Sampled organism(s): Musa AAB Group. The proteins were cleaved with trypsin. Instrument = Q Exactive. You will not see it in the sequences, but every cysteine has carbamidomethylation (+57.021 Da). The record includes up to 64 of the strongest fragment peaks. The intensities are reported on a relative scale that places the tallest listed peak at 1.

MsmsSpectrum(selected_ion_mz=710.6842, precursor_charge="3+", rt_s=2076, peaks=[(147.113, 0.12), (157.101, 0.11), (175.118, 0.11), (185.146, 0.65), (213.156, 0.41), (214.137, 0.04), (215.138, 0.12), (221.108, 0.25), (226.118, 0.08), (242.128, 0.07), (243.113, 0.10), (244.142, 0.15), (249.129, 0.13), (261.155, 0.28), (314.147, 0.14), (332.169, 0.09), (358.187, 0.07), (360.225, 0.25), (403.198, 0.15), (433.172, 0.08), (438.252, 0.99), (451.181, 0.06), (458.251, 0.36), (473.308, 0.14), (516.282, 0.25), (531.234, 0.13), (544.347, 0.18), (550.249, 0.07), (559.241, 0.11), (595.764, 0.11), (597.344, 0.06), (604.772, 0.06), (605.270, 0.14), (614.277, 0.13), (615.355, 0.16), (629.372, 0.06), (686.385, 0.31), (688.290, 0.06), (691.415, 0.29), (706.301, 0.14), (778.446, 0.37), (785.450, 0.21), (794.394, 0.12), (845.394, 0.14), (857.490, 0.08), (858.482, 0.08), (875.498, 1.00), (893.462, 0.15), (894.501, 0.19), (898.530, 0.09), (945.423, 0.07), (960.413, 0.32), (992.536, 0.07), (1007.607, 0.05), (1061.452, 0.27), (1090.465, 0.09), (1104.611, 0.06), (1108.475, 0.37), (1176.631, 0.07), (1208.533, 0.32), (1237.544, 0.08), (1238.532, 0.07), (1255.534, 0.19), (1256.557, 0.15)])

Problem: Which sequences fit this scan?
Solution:
* YGTEVKDEEGFPSFALVNK (prob. 99%)

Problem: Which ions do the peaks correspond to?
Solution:
- y(8), 875.50
- y(8)^2, 438.25
- b(10), 1108.48
- y(7), 778.45
- y(6), 691.42
- y(2), 261.16
- int(PSFAL), 516.28
- y(3), 360.23
- b(11), 1255.53
- y(5), 544.35
- int(PSFA), 403.20
- y(4), 473.31
- y(1), 147.11
- b(10)-H2O, 1090.47
- y(8)-H2O, 857.49
- b(4)-H2O, 433.17
- y(8)-NH3, 858.48
- b(11)-H2O, 1237.54
- b(11)-NH3, 1238.53
- b(5), 550.25
- b(4), 451.18